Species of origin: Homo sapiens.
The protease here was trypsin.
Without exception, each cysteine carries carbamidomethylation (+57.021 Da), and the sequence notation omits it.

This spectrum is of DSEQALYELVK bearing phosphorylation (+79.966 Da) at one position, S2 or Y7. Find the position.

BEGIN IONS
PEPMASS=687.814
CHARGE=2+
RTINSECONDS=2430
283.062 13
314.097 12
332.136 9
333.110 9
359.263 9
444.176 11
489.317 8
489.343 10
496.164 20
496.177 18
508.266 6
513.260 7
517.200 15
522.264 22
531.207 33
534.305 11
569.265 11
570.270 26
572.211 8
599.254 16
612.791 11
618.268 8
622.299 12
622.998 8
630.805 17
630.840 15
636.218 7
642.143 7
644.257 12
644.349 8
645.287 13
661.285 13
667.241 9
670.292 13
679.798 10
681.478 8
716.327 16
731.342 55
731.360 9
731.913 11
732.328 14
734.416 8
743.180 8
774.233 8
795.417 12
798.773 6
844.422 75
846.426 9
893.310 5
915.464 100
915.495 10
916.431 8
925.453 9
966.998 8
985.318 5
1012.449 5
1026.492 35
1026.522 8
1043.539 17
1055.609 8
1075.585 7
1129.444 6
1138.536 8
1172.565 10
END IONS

Y7 fits y5 at 731.342, y6 at 844.422 and y7 at 915.464; the alternative, S2, fails to. It is on Y7, making the peptide DSEQALY(+79.97)ELVK.

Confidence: 0.99
Fragment annotation: 314.097 [b3-18] | 359.263 [y3] | 513.260 [y8-18(2+)] | 522.264 [y8(2+)] | 531.207 [b5] | 599.254 [int. LY(+79.97)EL] | 731.342 [y5] | 844.422 [y6] | 915.464 [y7] | 1026.492 [y8-17] | 1129.444 [b9] | 1172.565 [y9]